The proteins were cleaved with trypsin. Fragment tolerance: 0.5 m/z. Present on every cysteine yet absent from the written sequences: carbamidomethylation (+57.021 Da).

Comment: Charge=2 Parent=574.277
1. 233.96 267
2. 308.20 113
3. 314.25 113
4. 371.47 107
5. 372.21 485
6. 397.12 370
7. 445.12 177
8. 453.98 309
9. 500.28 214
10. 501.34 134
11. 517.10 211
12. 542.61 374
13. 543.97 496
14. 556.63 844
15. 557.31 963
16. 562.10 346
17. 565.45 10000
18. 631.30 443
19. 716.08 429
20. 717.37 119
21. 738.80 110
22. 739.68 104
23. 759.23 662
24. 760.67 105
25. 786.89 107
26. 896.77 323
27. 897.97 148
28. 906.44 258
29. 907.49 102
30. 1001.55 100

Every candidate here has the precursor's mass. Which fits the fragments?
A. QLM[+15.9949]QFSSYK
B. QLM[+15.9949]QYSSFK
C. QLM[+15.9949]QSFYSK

QLM[+15.9949]QSFYSK, choice C. Ion matches (b and y): 7 for A, 6 for B and 9 for C.

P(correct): 99%
Fragment assignments:
m/z 233.96: y2
m/z 372.21: b3-NH3
m/z 397.12: y3
m/z 500.28: b4-NH3
m/z 517.10: b4
m/z 543.97: y4
m/z 565.45: precursor-H2O++
m/z 631.30: y5
m/z 759.23: y6
m/z 906.44: y7
m/z 907.49: y7 isotope